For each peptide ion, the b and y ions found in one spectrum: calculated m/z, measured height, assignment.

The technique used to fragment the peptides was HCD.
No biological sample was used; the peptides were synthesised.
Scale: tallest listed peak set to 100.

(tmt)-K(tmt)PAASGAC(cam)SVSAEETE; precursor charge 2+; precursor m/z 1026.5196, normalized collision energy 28
148.0604 [2] <y1+>
249.1081 [7] <y2+>
378.1507 [2] <y3+>
507.1933 [3] <y4+>
578.2304 [2] <y5+>
587.4281 [31] <b1+>
601.3418 [5] <b8++>
644.8578 [17] <b9++>
665.2625 [6] <y6+>
694.3920 [47] <b10++>
737.9080 [39] <b11++>
755.5180 [4] <b3+>
773.4266 [26] <b12++>
826.5551 [6] <b4+>
837.9479 [84] <b13++>
902.4692 [100] <b14++>
913.5871 [4] <b5+>
952.9930 [49] <b15++>
970.6086 [2] <b6+>
1011.3936 [1] <y9+>
1041.6458 [7] <b7+>
1201.6764 [5] <b8+>
1288.7084 [5] <b9+>
1387.7767 [13] <b10+>
1465.6111 [6] <y15+>
1474.8088 [4] <b11+>
1545.8459 [4] <b12+>
1674.8885 [1] <b13+>

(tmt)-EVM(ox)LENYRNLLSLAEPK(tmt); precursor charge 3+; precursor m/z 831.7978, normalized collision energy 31
237.1679 [2] <y2++>
359.2128 [18] <b1+>
376.2757 [9] <y1+>
458.2812 [11] <b2+>
473.3285 [100] <y2+>
602.3711 [16] <y3+>
605.3166 [4] <b3+>
640.8290 [7] <b8++>
673.4082 [22] <y4+>
685.4219 [5] <y10++>
697.8504 [4] <b9++>
718.4007 [4] <b4+>
754.3925 [7] <b10++>
766.9536 [4] <y11++>
786.4922 [9] <y5+>
823.9750 [21] <y12++>
847.4433 [10] <b5+>
854.4505 [9] <b12++>
873.5243 [21] <y6+>
888.4963 [6] <y13++>
910.9926 [10] <b13++>
945.0383 [7] <y14++>
946.5111 [15] <b14++>
961.4862 [5] <b6+>
1011.0324 [56] <b15++>
1018.5560 [7] <y15++>
1059.5587 [2] <b16++>
1068.0902 [11] <y16++>
1099.6924 [4] <y8+>
1124.5496 [2] <b7+>
1213.7354 [6] <y9+>

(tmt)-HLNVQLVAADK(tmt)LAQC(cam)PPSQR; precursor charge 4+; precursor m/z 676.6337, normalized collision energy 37
175.1190 [13] <y1+>
240.6602 [3] <b2++>
244.1348 [3] <y4++>
292.6612 [5] <y5++>
297.6817 [82] <b3++>
303.1775 [2] <y2+>
347.2159 [40] <b4++>
367.2291 [23] <b1+>
411.2452 [100] <b5++>
467.7872 [28] <b6++>
480.3132 [17] <b2+>
487.2623 [11] <y4+>
517.3214 [2] <b7++>
584.3151 [33] <y5+>
594.3561 [36] <b3+>
693.4245 [35] <b4+>
707.3953 [32] <y10++>
744.3458 [14] <y6+>
764.9088 [14] <y11++>
800.4274 [27] <y12++>
821.4831 [27] <b5+>
835.9459 [70] <y13++>
872.4043 [8] <y7+>
885.4801 [48] <y14++>
934.5671 [8] <b6+>
942.0222 [21] <y15++>
943.4414 [9] <y8+>
1006.0515 [3] <y16++>
1056.5255 [4] <y9+>

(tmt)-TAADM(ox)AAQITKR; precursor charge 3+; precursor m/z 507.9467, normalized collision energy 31
175.1190 [36] <y1+>
303.2139 [5] <y2+>
358.7243 [14] <y6++>
402.2550 [14] <b2+>
404.2616 [23] <y3+>
473.2921 [18] <b3+>
517.3456 [41] <y4+>
588.3190 [100] <b4+>
645.4042 [86] <y5+>
716.4413 [59] <y6+>
735.3544 [36] <b5+>
787.4785 [32] <y7+>
806.3916 [23] <b6+>
877.4287 [14] <b7+>
1005.4872 [5] <b8+>

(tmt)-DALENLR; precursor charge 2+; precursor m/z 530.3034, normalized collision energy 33
175.1190 [74] <y1+>
288.2030 [8] <y2+>
345.1971 [35] <b1+>
402.2459 [39] <y3+>
416.2343 [25] <b2+>
529.3184 [63] <b3+>
531.2885 [7] <y4+>
644.3726 [10] <y5+>
658.3609 [79] <b4+>
715.4097 [73] <y6+>
772.4039 [100] <b5+>
885.4879 [26] <b6+>

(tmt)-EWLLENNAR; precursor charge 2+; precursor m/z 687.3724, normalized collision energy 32
175.1190 [56] <y1+>
246.1561 [12] <y2+>
359.2128 [91] <b1+>
474.2419 [57] <y4+>
545.2921 [57] <b2+>
603.2845 [22] <y5+>
658.3762 [90] <b3+>
716.3686 [43] <y6+>
771.4603 [69] <b4+>
829.4526 [46] <y7+>
900.5028 [64] <b5+>
1014.5458 [26] <b6+>
1015.5320 [100] <y8+>
1128.5887 [21] <b7+>
1199.6259 [24] <b8+>

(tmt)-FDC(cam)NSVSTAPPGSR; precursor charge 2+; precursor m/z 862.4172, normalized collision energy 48
175.1190 [60] <y1+>
262.1510 [9] <y2+>
319.1725 [7] <y3+>
377.2386 [35] <b1+>
416.2252 [29] <y4+>
492.2656 [100] <b2+>
513.2780 [60] <y5+>
584.3151 [16] <y6+>
652.2962 [28] <b3+>
685.3628 [5] <y7+>
766.3391 [43] <b4+>
772.3948 [8] <y8+>
853.3712 [40] <b5+>
871.4632 [4] <y9+>
952.4396 [12] <b6+>
1039.4716 [5] <b7+>
1232.5688 [3] <y12+>

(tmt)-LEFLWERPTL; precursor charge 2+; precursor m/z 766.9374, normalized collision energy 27
330.2024 [25] <y3+>
343.2543 [24] <b1+>
472.2969 [31] <b2+>
486.3035 [21] <y4+>
602.3398 [100] <b7++>
615.3461 [4] <y5+>
619.3653 [15] <b3+>
650.8662 [3] <b8++>
701.3900 [17] <b9++>
732.4493 [17] <b4+>
801.4254 [15] <y6+>
914.5094 [8] <y7+>
918.5287 [9] <b5+>
1047.5713 [18] <b6+>
1061.5779 [18] <y8+>
1190.6205 [15] <y9+>

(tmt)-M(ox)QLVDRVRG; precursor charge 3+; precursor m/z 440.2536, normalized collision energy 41
232.1404 [17] <y2+>
244.1586 [100] <y4++>
301.6721 [4] <y5++>
331.2088 [36] <y3+>
351.2063 [11] <y6++>
377.2056 [26] <b1+>
407.7483 [17] <y7++>
471.7776 [55] <y8++>
487.3099 [19] <y4+>
505.2642 [30] <b2+>
602.3369 [6] <y5+>
618.3483 [4] <b3+>
701.4053 [6] <y6+>
814.4894 [2] <y7+>

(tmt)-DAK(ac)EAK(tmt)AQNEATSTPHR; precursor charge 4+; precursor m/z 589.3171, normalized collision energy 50
175.1190 [89] <y1+>
205.1190 [6] <y3++>
293.6735 [8] <b3++>
300.1508 [4] <y8+++>
312.1779 [16] <y2+>
345.1971 [57] <b1+>
358.1948 [6] <b4++>
409.2306 [68] <y3+>
416.2343 [43] <b2+>
510.2783 [14] <y4+>
572.3423 [100] <b6++>
586.3398 [74] <b3+>
590.3095 [12] <y14+++>
597.3104 [36] <y5+>
607.8609 [18] <b7++>
671.8902 [12] <b8++>
698.3580 [42] <y6+>
715.3824 [55] <b4+>
728.9116 [14] <b9++>
769.3951 [24] <y7+>
786.4195 [15] <b5+>
793.4329 [3] <b10++>
898.4377 [4] <y8+>